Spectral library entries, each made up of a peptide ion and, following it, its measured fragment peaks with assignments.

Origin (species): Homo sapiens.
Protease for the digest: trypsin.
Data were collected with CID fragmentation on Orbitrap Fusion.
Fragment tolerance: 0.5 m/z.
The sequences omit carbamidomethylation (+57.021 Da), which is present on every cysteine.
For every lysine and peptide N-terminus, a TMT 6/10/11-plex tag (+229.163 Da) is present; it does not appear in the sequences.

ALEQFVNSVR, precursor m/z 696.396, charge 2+
978.47,100% y(8);
687.65,100% prec-H2O++;
818.49,89% b(5);
849.54,83% y(7);
1233.74,80%;
934.68,75%;
917.61,75% b(6);
543.33,73% b(3);
1234.75,73%;
1091.62,68% y(9);
671.42,58% b(4);
301.28,51% b(1);
885.10,49%;
1162.84,46%;
1235.73,42%;
414.31,37% b(2);
802.27,35%;
603.05,34%;
1031.61,31% b(7);
230.17,31%;
1118.66,28% b(8);
933.94,28%;
721.42,26% y(6);
1236.75,24%;
1217.73,23% b(9);
1199.71,22% b(9)-H2O;
681.57,21%;
574.23,21% y(5);
811.30,21%;
678.74,20%;
673.99,20%;
458.20,19% y(4)-NH3;
567.23,18%;
550.79,17%;
273.19,17% a(1);
1100.57,17% b(8)-H2O;
475.30,17% y(4);
675.64,15%;
559.94,14%;
386.29,13% a(2);
1216.64,11%;
515.33,11% a(3);
672.60,10% b(4) isotope;
684.79,10%;
361.20,10% y(3);
754.97,10%;
643.45,10% a(4);
1092.59,9% y(9) isotope;
646.37,9%;
832.34,9%;
219.97,8%;
791.75,8%;
376.24,8%;
968.78,8%;
532.03,8%;
680.08,8%;
1200.57,7% b(9)-H2O isotope;
652.65,7%;
666.33,7%;
344.19,7% y(3)-NH3;
300.61,7%;
803.32,7%;
819.91,7%;
623.56,7%
Posterior probability: 99%

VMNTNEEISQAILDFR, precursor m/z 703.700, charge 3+
724.43,100%;
837.39,99% b(13)++;
781.06,89%;
780.26,55% b(12)++;
723.70,52% b(11)++;
437.15,46% y(3);
550.24,39% y(4);
581.01,36% b(8)++;
663.34,28% y(5);
322.21,28% y(2);
968.43,22% b(15)++;
524.45,19% b(7)++;
520.28,18%;
734.40,18% y(6);
624.55,16% b(9)++;
786.92,15%;
949.47,14% y(8);
1047.52,14% b(7);
894.67,13% b(14)++;
664.47,12% y(5) isotope;
604.31,12%;
438.18,12% y(3) isotope;
753.56,11%;
692.13,10%;
551.35,10% y(4) isotope;
1161.61,10%;
950.45,9% y(8) isotope;
463.25,9%;
459.94,9% b(6)++;
1048.47,8% b(7) isotope;
1160.59,8% b(8);
376.20,7%;
615.51,7%;
867.61,7%;
715.35,7%;
491.17,6%;
824.50,6%;
735.47,6% y(6) isotope;
532.09,6%;
521.47,6%;
862.41,5% y(7);
795.73,5%;
918.53,5% b(6);
679.59,5%;
605.55,5%;
686.38,5%;
579.80,5%;
323.35,4%;
690.60,4%;
503.35,4%;
695.57,4%;
589.13,4%;
745.25,4%;
868.39,4%;
744.42,4%;
804.51,4%;
688.69,4%;
801.41,4%;
475.05,4%;
694.79,4%;
1162.50,4%;
513.17,4%;
828.46,3%;
1062.56,3% y(9)
Posterior probability: 99%

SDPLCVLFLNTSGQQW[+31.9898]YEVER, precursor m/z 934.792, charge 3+
745.58,100% b(11)++;
1274.66,88% b(9);
923.23,81%;
1117.33,76%;
1314.72,72% b(20)++;
1014.66,70% b(7);
1226.66,68% y(9);
1161.69,67% b(8);
779.98,55% b(12)-H2O++;
507.85,49%;
581.28,47%;
1313.62,44% y(10);
914.46,42%;
901.39,42% b(6);
913.36,39% y(6);
532.20,38% y(4);
1041.50,37% y(7);
1250.24,36% b(19)++;
1388.73,34% b(10);
1066.47,34%;
1054.69,32% b(16)++;
695.25,29% y(5);
1275.62,27% b(9) isotope;
872.50,27% b(14)-H2O++;
1241.78,27%;
403.26,27% y(3);
1422.04,26%;
1169.68,26% y(8);
917.11,26%;
637.94,26%;
1015.58,24% b(7) isotope;
1011.49,24%;
1200.62,23% b(18)++;
1164.21,20%;
821.33,19% y(13)++;
902.22,19% b(6) isotope;
1126.46,18%;
1055.82,17%;
1227.84,17% y(9) isotope;
918.72,17%;
736.51,17% b(11)-H2O++;
756.86,16%;
1127.85,16%;
1016.25,16%;
1201.49,16%;
1192.47,15%;
1136.15,15% b(17)++;
926.00,15%;
304.10,15% y(2);
1305.51,15%;
903.37,14%;
897.00,14%;
908.87,14%;
915.62,14%;
894.95,14% y(14)++;
1118.16,14%;
1414.62,14% y(11);
770.75,14%;
1225.55,13%;
1576.97,13% b(12);
1386.86,13%;
1354.41,13%;
799.96,13%;
1422.85,12%
Posterior probability: 90%